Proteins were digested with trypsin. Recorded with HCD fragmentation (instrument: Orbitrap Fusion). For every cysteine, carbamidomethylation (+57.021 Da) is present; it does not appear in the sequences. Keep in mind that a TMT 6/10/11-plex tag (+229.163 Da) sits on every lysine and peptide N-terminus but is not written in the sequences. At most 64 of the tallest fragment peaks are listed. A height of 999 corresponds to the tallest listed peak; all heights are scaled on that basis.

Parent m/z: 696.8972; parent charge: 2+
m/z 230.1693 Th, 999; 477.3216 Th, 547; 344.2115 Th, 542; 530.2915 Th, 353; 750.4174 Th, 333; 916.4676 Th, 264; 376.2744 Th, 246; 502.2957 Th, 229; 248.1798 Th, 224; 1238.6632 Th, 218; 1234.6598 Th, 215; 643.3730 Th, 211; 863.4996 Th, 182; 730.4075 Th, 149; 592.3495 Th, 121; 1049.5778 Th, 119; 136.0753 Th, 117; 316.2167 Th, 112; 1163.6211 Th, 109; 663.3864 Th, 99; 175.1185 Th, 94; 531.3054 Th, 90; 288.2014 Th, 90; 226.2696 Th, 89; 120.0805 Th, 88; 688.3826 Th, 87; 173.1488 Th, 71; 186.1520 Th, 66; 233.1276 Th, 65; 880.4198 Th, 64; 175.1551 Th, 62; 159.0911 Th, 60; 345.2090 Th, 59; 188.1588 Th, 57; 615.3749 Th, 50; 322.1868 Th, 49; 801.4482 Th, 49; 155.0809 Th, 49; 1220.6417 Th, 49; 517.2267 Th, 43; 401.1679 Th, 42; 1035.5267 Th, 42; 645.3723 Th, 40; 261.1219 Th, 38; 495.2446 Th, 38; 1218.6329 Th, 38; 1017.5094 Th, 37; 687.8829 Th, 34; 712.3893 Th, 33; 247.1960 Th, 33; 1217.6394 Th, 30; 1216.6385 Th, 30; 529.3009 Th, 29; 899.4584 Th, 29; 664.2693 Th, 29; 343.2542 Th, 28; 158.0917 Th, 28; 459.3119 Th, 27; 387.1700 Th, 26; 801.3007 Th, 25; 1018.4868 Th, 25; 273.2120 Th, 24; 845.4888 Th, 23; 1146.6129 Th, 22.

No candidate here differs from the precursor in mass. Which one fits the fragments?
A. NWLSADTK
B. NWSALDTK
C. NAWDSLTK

A, which is NWLSADTK. For the b and y ions, the match counts are 14 for A, 10 for B and 6 for C.

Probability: 99%
Fragment ions: 159.0911 (Imm-W), 230.1693 (cleaved tag), 316.2167 (a1), 344.2115 (b1), 376.2744 (y1), 459.3119 (y2-H2O), 477.3216 (y2), 502.2957 (a2), 530.2915 (b2), 592.3495 (y3), 615.3749 (a3), 643.3730 (b3), 645.3723 (y4-H2O), 663.3864 (y4), 687.8829 (parent-H2O++), 688.3826 (parent-NH3++), 712.3893 (b4-H2O), 730.4075 (b4), 750.4174 (y5), 801.4482 (b5), 845.4888 (y6-H2O), 863.4996 (y6), 916.4676 (b6), 1017.5094 (b7), 1049.5778 (y7)